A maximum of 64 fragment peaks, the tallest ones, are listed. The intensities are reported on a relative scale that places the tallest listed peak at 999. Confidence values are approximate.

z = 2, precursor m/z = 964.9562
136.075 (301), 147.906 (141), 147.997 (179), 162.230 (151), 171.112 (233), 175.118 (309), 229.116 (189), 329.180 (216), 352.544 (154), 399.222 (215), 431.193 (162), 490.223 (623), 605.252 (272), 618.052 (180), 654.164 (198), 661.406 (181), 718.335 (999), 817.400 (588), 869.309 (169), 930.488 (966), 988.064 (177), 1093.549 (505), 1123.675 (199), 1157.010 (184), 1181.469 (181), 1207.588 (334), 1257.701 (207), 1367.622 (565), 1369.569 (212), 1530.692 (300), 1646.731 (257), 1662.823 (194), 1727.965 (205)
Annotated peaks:
y1 175.118
y4 490.223
y5 605.252
y6 718.335
y7 817.400
y8 930.488
y9 1093.549
y10 1207.588
y11 1367.622
y12 1530.692
b2 171.112
b4 399.222
int(LD) 229.116
immonium Y 136.075
Peptide: IGLDYC(cam)NYLVLDEADR
Match confidence: 99%
Modifications: carbamidomethylation on C6
Elemental formula: C84H129N21O29S
Precursor mass error: -0.4 ppm
Bonds covered: 11 of 15
Neutral mass: 1927.898 Da

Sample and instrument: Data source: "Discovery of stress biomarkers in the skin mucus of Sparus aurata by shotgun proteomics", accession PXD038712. The biological material was derived from Sparus aurata. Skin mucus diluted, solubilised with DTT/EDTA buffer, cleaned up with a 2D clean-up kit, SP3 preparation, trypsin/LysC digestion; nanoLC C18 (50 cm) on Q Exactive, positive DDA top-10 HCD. The digestion used trypsin. Run on Q Exactive.